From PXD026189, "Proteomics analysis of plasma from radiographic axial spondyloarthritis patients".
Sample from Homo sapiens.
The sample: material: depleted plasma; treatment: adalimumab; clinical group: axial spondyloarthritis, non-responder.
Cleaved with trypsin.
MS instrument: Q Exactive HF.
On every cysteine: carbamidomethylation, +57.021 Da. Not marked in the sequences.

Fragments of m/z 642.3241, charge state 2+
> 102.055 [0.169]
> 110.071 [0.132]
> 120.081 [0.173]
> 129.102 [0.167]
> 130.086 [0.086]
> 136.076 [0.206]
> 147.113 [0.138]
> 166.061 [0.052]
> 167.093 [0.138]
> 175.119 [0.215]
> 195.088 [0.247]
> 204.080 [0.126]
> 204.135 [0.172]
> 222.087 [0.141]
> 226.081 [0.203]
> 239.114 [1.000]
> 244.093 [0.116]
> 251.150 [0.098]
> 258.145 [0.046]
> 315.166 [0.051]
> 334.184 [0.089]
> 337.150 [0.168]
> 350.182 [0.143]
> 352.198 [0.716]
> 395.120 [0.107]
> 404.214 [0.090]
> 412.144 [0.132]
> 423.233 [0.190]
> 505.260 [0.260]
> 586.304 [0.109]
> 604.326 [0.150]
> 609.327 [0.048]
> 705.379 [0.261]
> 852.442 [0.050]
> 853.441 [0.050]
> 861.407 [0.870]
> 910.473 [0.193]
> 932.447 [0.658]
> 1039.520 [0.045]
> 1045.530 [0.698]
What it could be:
1) THLAPYSD[-18.0106]ELR	15%
2) THLAPYS[-18.0106]DELR	10%
3) THLAPYSDE[-18.0106]LR	10%
Observed mass: 1282.634 Da
What each peak is (best match): 102.06 (immonium E), 110.07 (immonium H), 136.08 (immonium Y), 175.12 (y1), 239.11 (b2), 251.15 (int HL), 334.18 (b3-H2O), 352.20 (b3), 423.23 (b4), 861.41 (y7), 932.45 (y8), 1045.53 (y9)